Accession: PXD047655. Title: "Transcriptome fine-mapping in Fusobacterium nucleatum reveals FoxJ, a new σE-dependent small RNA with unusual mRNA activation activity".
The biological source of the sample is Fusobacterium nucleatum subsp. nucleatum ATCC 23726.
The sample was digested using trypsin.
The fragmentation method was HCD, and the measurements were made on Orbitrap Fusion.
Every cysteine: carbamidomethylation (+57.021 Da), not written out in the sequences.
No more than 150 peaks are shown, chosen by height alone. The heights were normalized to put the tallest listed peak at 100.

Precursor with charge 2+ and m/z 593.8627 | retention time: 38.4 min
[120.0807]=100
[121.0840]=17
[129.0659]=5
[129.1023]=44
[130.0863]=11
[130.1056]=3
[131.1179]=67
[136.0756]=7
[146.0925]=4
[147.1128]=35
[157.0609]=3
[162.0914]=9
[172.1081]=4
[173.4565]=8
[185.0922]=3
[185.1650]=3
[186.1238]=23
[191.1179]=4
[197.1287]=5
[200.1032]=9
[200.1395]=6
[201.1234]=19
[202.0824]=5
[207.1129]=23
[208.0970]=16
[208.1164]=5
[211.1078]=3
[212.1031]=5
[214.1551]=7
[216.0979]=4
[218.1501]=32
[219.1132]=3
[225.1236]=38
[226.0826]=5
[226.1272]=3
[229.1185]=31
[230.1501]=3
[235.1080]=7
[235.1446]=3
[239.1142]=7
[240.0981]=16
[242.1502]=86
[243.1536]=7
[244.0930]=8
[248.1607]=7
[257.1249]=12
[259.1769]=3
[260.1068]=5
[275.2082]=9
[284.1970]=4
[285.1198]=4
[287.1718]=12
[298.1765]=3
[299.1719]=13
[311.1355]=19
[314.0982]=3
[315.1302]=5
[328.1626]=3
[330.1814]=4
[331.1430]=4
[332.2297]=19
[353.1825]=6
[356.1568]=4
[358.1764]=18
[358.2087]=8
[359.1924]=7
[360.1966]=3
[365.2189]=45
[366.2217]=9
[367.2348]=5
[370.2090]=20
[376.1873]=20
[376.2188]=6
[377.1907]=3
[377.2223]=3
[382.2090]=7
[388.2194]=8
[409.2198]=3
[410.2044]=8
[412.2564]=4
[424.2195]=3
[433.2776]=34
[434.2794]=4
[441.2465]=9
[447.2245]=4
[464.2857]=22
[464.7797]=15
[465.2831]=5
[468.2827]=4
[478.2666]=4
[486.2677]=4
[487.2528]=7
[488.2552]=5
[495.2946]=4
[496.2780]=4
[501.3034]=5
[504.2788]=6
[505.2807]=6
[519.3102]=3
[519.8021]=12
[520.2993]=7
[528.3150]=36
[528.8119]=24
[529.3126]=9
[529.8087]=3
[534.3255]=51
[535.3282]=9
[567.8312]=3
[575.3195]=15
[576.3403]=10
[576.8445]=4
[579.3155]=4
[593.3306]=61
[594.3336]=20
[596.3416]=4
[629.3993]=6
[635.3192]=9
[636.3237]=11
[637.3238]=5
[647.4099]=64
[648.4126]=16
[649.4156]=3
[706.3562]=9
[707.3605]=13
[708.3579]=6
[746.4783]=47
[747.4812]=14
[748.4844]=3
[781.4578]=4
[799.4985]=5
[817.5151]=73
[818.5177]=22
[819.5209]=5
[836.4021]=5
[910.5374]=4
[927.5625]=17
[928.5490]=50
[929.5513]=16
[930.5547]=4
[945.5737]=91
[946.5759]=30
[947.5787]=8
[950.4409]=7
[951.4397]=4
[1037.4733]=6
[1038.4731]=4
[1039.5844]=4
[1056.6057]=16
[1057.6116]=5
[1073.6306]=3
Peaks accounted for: y1 +K (147.1128), y2 +K (275.2082), y3 +G (332.2297), y4 +T (433.2776), y5 +T (534.3255), y6 +L (647.4099), y7 +V (746.4783), y8 +A (817.5151), y9 +Q (945.5737), y10 +Q (1073.6306), b2 +LQ (242.1502), b3 +Q (370.2090), b4 +A (441.2465), y1-H2O (129.1023), y1-NH3 (130.0863), y6-H2O (629.3993), y8-H2O (799.4985), y9-H2O (927.5625), y9-NH3 (928.5490), y9-H2O++ (464.2857), y9-NH3++ (464.7797), y10-NH3 (1056.6057), y10-H2O++ (528.3150), b2-NH3 (225.1236), b3-NH3 (353.1825), b4-NH3 (424.2195), a2 (214.1551), internal QA-CO (172.1081), internal GK (186.1238), internal QA (200.1032), internal QQ (257.1249), internal AVL (284.1970), internal TGK (287.1718), internal QAV (299.1719), internal QQA (328.1626), internal TTGK (388.2194), internal QAVL (412.2564), y1-H2O M+1 (130.1056), b2-NH3 M+1 (226.1272), b2 M+1 (243.1536), y4 M+1 (434.2794), y9-NH3++ M+1 (465.2831), y10-H2O++ M+1 (528.8119), y10-H2O++ M+2 (529.3126), y5 M+1 (535.3282), y6 M+1 (648.4126), y6 M+2 (649.4156), y7 M+1 (747.4812), y7 M+2 (748.4844), y8 M+1 (818.5177), y8 M+2 (819.5209), y9-NH3 M+1 (929.5513), y9-NH3 M+2 (930.5547), y9 M+1 (946.5759), y9 M+2 (947.5787), y10-NH3 M+1 (1057.6116)
Best candidate: LQQAVLTTGKK
Posterior probability: 0.99
Alternative assignments: none found
Modified residues: none
Formula: C52H95N15O16
Monoisotopic mass: 1185.7081 Da
Precursor error: +2.3 ppm
Bond coverage: 10 of 10
Precursor neutral mass: 1185.711 Da
Probably co-isolated: FSNEAMQQTK/2 at m/z 592.27, with b2 (235.1080), y2 (248.1607), y3 (376.2188), y4 (504.2788), y5 (635.3192), y6 (706.3562)